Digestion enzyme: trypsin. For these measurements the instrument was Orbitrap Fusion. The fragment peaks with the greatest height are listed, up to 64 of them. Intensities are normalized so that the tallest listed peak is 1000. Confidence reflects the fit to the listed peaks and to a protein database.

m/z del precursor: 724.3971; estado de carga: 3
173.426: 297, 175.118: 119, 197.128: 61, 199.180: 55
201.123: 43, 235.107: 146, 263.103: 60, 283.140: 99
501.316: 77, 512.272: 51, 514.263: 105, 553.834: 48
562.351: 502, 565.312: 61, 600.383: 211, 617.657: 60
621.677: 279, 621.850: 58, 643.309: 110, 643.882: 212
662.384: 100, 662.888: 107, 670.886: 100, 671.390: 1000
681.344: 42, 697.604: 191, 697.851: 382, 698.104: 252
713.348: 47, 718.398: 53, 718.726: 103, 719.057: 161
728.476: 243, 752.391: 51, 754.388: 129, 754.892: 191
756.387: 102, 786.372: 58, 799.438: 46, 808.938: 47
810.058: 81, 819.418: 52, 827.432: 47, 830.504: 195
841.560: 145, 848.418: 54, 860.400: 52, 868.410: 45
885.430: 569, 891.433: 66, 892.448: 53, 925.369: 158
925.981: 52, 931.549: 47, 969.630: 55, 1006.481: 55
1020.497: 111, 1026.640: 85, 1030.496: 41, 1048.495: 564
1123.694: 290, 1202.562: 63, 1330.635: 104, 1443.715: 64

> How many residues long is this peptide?
18 residues long.

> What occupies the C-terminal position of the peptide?
Arginine [R].

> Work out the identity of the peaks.
m/z 175.118: y1 +R
m/z 501.316: y4 +NVI
m/z 600.383: y5 +V
m/z 728.476: y6 +K
m/z 841.560: y7 +I
m/z 969.630: y8 +Q
m/z 1026.640: y9 +G
m/z 1123.694: y10 +P
m/z 562.351: y10++
m/z 643.882: y11++ +Y
m/z 514.263: b4
m/z 643.309: b5 +E
m/z 756.387: b6 +L
m/z 885.430: b7 +E
m/z 1048.495: b8 +Y
m/z 1202.562: b10 +PG
m/z 1330.635: b11 +Q
m/z 1443.715: b12 +I
m/z 553.834: y10-NH3++
m/z 868.410: b7-NH3
m/z 1030.496: b8-H2O
m/z 713.348: b12-H2O++
m/z 827.432: b14-NH3++
m/z 1020.497: a8
m/z 718.398: precursor-H2O+++
m/z 718.726: precursor-NH3+++
m/z 283.140: internal PGQ
m/z 719.057: precursor-NH3+++ iso1

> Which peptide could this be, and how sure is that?
RIEDELEYPGQIKVNVIR, probability 99%

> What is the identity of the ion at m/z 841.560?
What appears at m/z 841.560 is y7, namely the last 7 residues (IKVNVIR), charge 1+.

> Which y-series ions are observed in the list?
y1, y4, y5, y6, y7, y8, y9, y10 and y11.

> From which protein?
Ribonuclease Y (rny, A0A3E2VJV6, Enterocloster citroniae), residues 490 to 507 (shared; other genes: 1).

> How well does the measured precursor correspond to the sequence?
Expected m/z 724.3988; deviation -2.4 ppm.